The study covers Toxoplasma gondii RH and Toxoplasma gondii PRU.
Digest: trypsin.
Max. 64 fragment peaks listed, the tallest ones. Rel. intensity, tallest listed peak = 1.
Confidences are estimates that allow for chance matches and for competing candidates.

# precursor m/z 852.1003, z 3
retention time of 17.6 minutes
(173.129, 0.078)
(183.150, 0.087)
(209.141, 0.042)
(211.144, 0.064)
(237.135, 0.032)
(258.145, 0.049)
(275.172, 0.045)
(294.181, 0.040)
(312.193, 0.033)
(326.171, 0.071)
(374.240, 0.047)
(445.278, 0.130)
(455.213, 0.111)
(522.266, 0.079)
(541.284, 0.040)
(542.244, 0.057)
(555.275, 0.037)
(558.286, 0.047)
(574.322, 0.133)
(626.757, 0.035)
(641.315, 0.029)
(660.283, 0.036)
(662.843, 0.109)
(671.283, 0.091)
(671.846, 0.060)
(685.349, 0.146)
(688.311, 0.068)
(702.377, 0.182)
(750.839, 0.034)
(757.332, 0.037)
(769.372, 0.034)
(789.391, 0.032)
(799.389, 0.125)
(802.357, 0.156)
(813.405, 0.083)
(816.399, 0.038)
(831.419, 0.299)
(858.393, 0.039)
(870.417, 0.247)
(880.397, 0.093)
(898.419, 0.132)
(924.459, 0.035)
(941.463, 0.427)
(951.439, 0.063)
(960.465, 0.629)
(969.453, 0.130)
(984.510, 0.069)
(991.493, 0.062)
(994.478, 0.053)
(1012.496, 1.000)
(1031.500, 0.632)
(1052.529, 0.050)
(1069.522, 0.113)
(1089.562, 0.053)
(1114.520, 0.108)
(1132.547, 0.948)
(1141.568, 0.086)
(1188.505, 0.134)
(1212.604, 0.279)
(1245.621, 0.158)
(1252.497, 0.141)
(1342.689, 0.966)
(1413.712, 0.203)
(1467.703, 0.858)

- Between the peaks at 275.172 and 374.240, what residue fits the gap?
  Gap: 99.068 | Match: valine (V) | Residue mass: 99.068

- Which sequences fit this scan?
  SLPIDESEKAAAPLTAEEQEAVQK
Conf.: 99%

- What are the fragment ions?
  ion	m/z
y2	275.172
y3	374.240
y4	445.278
y5	574.322
y6	702.377
y7	831.419
y8	960.465
y9	1031.500
y10	1132.547
y11	1245.621
y12	1342.689
y12++	671.846
y13	1413.712
b11	1141.568
b12	1212.604
y2-NH3	258.145
y6-NH3	685.349
y7-H2O	813.405
y10-H2O	1114.520
y12-H2O++	662.843
y18-H2O++	941.463
b10-H2O	1052.529
b16-NH3++	789.391
a2	173.129
internal LP-CO	183.150
internal LP	211.144
internal PLT-H2O	294.181
internal PLT	312.193
internal PID	326.171
internal PIDE	455.213
internal PIDES	542.244
internal PLTAEE	641.315
internal PIDESE	671.283

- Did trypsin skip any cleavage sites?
  1 (after K9).

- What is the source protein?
  Heat shock protein 90, putative (BN1205_104350, B9QJS4, Toxoplasma gondii), residues 60 to 83.

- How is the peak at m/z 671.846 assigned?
  m/z 671.846 represents y12++, namely the last 12 residues (PLTAEEQEAVQK), charge 2+.

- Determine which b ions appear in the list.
  b11 and b12.